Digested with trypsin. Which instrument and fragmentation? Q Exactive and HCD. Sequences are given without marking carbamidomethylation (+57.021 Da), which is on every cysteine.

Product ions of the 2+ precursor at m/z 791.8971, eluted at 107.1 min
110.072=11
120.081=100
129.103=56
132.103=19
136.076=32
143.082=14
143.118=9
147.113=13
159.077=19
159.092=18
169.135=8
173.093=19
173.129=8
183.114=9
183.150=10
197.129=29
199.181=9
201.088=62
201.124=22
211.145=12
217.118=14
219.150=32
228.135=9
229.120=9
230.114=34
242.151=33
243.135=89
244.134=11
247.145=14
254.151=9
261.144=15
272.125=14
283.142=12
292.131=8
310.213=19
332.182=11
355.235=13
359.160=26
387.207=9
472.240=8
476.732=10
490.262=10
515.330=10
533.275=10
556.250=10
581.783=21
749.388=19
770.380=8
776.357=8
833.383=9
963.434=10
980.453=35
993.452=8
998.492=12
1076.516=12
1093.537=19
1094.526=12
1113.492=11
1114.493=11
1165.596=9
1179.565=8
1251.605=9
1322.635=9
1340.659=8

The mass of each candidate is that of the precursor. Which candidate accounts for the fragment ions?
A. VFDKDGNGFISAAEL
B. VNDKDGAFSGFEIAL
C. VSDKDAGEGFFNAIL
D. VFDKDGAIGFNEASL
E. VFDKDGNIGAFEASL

VFDKDGNGFISAAEL, listed as A. Count of matched b and y ions: 11 for A, 1 for B, 1 for C, 4 for D and 5 for E.

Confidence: very strong
Ion assignments: [(132.103, "y1 +L"), (261.144, "y2 +E"), (332.182, "y3 +A"), (247.145, "b2 +VF"), (490.262, "b4 +DK"), (776.357, "b7 +DGN"), (833.383, "b8 +G"), (980.453, "b9 +F"), (1093.537, "b10 +I"), (1251.605, "b12 +SA"), (1322.635, "b13 +A"), (243.135, "y2-H2O"), (472.240, "y5-H2O"), (963.434, "b9-NH3"), (1076.516, "b10-NH3"), (581.783, "b11-H2O(2+)"), (219.150, "a2"), (230.114, "int. SAA"), (272.125, "int. AAE"), (359.160, "int. DKD"), (120.081, "immonium F")]